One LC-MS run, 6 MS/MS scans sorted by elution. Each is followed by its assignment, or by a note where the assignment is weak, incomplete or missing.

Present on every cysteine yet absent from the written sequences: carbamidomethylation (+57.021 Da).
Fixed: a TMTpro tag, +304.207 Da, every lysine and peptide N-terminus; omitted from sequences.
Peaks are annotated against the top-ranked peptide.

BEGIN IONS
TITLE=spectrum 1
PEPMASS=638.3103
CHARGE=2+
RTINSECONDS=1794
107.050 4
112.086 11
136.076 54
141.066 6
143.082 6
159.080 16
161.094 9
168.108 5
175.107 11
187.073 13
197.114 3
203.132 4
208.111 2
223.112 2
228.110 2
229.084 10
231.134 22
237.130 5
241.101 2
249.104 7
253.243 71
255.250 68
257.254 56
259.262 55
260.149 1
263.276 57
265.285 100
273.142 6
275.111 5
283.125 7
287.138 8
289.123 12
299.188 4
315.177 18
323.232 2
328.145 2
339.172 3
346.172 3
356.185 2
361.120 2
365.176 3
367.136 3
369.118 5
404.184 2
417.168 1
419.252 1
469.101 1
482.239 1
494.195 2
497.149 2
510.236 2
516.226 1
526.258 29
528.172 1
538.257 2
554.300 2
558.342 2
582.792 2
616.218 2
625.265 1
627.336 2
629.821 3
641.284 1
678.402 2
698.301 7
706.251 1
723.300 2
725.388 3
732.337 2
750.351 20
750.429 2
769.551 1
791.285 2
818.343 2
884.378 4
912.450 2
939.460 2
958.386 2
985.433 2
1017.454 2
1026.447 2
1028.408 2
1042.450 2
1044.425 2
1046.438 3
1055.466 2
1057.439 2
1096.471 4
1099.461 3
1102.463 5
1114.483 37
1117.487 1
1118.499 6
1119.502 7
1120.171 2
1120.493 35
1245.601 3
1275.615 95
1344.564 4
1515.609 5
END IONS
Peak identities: y4+ 526.258, y5+ +D 641.284, y6+ +G 698.301, y8+ +GE 884.378, b5+ 750.351, y3-NH3+ 346.172, b5-H2O+ 732.337, Imm-R-NH3 112.086, Imm-Y 136.076
Assignment: SGEGDYSTR
Est. probability: 0.40
Other contenders: anything else, probability 0.60
Observed mass: 1274.606 Da

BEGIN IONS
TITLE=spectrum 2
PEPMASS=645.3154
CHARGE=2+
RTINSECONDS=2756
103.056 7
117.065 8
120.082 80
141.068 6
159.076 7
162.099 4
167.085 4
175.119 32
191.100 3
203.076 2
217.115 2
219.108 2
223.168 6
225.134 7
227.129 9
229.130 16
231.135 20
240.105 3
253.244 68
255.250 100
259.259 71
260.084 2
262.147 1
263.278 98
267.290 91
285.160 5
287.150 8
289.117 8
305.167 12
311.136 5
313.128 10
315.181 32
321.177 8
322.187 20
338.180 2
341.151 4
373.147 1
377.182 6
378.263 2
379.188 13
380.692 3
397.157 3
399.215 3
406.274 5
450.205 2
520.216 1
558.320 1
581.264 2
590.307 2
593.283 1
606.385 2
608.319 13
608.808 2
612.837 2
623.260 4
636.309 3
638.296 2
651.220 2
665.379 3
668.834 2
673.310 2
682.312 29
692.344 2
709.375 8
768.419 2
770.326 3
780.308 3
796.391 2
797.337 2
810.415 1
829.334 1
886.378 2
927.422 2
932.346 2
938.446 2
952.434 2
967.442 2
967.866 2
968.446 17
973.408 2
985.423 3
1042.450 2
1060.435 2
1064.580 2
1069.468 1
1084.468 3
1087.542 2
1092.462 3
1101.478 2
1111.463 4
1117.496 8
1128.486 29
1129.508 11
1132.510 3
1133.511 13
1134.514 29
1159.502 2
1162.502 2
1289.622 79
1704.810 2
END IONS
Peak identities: y1+ +R 175.119, y2+ +F 322.187, y5+ +SGD 581.264, y6+ +T 682.312, y7+ +D 797.337, b3+ +TSD 608.319, b4+ +T 709.375, b5+ +S 796.391, b7+ +GD 968.446, y7-NH3+ 780.308, b3-H2O+ 590.307, a1+ 378.263, p-H2O++ 636.309, p+ 1289.622, Imm-F 120.082
Assignment: TSDTSGDFR
Est. probability: 0.75
Other contenders: anything else, probability 0.25
Observed mass: 1288.616 Da

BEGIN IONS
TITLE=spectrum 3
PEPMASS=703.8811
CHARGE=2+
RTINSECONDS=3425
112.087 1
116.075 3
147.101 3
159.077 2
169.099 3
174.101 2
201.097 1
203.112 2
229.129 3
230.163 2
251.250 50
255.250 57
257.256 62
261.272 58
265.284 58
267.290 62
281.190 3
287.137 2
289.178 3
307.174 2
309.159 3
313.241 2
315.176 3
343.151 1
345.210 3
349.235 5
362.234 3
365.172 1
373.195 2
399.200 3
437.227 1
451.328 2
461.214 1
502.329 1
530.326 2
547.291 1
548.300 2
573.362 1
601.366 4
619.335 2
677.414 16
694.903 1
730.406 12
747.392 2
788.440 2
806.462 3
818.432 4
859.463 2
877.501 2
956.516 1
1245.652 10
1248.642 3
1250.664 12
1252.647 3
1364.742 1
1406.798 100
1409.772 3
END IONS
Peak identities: y8+ 859.463, b2+ +NE 548.300, b3+ +A 619.335, b4+ +Q 747.392, b5+ +A 818.432, y2-NH3+ 229.129, Imm-R-NH3 112.087
Assignment: NEAQAIETAR
Est. probability: 0.50
Other contenders: anything else, probability 0.50
Observed mass: 1405.748 Da

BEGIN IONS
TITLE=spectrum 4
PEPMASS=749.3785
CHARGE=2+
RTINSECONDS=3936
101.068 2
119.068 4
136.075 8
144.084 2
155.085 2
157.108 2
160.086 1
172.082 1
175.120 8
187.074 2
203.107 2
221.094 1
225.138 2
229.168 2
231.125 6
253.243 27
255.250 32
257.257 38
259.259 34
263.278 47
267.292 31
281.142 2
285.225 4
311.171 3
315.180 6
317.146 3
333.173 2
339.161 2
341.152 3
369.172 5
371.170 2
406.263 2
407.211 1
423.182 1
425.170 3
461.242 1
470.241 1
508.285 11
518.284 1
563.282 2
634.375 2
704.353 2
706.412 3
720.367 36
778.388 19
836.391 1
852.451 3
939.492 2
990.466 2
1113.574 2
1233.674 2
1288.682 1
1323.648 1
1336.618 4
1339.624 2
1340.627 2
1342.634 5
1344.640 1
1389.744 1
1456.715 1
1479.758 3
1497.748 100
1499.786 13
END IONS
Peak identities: y1+ +R 175.120, y4+ +YGL 508.285, y6+ +PD 720.367, b1+ +T 406.263, b4+ +QED 778.388, b6+ +PD 990.466, b9+ +YGL 1323.648, y1-H2O+ 157.108, p+ 1497.748, Imm-Y 136.075
Assignment: TQEDPDYGLR
Est. probability: 0.35
Other contenders: anything else, probability 0.65
Observed mass: 1496.742 Da

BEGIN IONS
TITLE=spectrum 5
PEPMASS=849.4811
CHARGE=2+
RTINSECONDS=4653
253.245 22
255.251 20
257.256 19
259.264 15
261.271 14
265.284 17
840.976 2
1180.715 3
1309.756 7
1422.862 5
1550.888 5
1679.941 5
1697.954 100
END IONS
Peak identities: b5+ 1180.715, b6+ +E 1309.756, b7+ +L 1422.862, b8+ +Q 1550.888, p-NH3++ 840.976, p+ 1697.954
Assignment: TNEKVELQE
Est. probability: 0.85
Other contenders: anything else, probability 0.15
Modifications: only the fixed ones
Explained intensity: 52%
Cleavages seen: 4 of 8
Observed mass: 1696.948 Da
Order not fixed by the main ion series: T1-V5

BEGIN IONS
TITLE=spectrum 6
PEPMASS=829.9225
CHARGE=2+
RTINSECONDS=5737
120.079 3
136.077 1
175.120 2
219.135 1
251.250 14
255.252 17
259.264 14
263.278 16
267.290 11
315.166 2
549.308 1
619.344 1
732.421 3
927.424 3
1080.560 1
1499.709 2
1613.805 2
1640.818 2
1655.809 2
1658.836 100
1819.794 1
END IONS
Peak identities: y1+ +R 175.120, y7+ 927.424, b3+ +GQE 619.344, b4+ +I 732.421, p+ 1658.836, Imm-F 120.079, Imm-Y 136.077
Assignment: GQEIPYTFEDR
Est. probability: 0.70
Other contenders: anything else, probability 0.30
Observed mass: 1657.830 Da

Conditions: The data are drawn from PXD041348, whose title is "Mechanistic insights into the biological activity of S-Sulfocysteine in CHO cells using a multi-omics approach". The sample is from Cricetulus griseus. The sample: run type: fraction series; strain: CHO-K1 GS; material: cells; extract: tryptic peptides, high pH reversed-phase fraction; fraction: fraction 1. Digestion: trypsin. Acquired on timsTOF Pro.